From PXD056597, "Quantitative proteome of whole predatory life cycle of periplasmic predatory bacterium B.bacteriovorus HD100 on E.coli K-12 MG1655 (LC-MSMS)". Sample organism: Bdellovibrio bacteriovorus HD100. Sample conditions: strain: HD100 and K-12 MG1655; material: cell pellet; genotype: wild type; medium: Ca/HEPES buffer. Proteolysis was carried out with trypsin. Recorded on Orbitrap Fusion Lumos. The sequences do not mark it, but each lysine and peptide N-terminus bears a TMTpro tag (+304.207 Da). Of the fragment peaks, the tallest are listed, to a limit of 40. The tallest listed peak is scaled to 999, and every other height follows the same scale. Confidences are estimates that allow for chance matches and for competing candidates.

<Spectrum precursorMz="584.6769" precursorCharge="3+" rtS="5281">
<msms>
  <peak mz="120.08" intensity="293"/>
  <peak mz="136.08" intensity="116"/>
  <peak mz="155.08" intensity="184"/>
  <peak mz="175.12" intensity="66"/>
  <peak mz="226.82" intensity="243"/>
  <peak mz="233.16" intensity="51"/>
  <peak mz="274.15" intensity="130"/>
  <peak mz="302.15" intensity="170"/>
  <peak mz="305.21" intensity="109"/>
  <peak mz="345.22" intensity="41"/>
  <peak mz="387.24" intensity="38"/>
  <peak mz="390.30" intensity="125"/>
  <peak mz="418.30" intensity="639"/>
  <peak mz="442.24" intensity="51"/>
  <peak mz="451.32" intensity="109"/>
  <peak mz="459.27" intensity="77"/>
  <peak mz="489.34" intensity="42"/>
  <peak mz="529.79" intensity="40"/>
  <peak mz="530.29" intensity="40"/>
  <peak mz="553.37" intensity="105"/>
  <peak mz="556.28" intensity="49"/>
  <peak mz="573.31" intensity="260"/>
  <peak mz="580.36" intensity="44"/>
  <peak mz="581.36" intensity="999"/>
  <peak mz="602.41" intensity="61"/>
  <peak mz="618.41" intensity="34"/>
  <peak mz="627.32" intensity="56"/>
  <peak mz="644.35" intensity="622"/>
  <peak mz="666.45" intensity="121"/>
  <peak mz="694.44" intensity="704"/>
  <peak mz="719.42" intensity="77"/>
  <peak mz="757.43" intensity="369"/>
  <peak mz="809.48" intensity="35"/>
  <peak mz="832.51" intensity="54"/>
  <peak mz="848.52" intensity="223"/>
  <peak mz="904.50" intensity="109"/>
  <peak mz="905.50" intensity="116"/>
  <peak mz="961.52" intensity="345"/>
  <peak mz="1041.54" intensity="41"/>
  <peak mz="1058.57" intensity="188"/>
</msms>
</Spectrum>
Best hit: LYLPGFLANNGIR
Probability correct: 99%
Precursor error: +1.9 ppm; Explained intensity: 87%; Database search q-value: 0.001; Protein's organism: Bdellovibrio bacteriovorus; Observed mass: 1751.009 Da
Fragment assignments:
mz,ion
175.12,y1
345.22,y3
459.27,y4
573.31,y5
644.35,y6
757.43,y7
904.50,y8
961.52,y9
1058.57,y10
529.79,y10 2+
418.30,b1
581.36,b2
694.44,b3
848.52,b5
442.24,y4-NH3
556.28,y5-NH3
627.32,y6-NH3
1041.54,y10-NH3
390.30,a1
553.37,a2
666.45,a3
155.08,int. PG
302.15,int. PGF
120.08,Imm-F
136.08,Imm-Y
305.21,cleaved tag
530.29,y10 2+ isotope
905.50,y8 isotope